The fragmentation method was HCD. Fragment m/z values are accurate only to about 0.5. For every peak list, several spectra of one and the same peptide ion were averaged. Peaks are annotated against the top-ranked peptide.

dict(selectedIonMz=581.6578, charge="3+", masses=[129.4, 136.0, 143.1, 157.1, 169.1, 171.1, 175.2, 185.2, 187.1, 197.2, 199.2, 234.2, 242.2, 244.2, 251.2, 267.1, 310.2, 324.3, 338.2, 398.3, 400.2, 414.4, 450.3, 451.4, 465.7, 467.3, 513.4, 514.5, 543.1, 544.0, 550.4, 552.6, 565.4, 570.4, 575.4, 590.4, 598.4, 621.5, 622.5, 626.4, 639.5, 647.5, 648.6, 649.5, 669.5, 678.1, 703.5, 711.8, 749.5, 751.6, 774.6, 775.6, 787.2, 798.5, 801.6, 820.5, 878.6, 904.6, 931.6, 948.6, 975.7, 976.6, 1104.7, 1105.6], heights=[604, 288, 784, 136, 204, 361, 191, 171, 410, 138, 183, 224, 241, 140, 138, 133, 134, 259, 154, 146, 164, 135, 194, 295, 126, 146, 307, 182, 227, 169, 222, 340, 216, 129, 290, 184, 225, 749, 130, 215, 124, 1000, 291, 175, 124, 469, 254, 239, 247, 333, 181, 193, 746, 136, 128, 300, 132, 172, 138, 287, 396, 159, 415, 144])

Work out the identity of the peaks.
y1 +R at 175.2 | y2 +Y at 338.2 | y3 +I at 451.4 | y4 +V at 550.4 | y5 +P at 647.5 | y5^2+ at 324.3 | y6 +K at 775.6 | y7 +E at 904.6 | y8 +A at 975.7 | y9 +E at 1104.7 | y9^2+ at 552.6 | y10^2+ +H at 621.5 | y11^2+ +L at 678.1 | y12^2+ +F at 751.6 | y13^2+ +A at 787.2 | b2 +GL at 171.1 | b3 +A at 242.2 | b6 +FLH at 639.5 | b13^2+ at 703.5 | y1-H2O at 157.1 | a2 at 143.1 | y5 isotope at 648.6 | y8 isotope at 976.6 | y9 isotope at 1105.6

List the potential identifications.
GLAFLHEAEKPVIYR
ID confidence: 99%

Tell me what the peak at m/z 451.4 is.
m/z 451.4 is identified as y3, representing the last 3 residues (IYR), charge 1+.

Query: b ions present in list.
b2, b3, b6 and b13.

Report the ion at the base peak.
The peak at m/z 647.5 comes from y5, that is, the last 5 residues (PVIYR), charge 1+.

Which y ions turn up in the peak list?
y1, y2, y3, y4, y5, y6, y7, y8, y9, y10, y11, y12 and y13.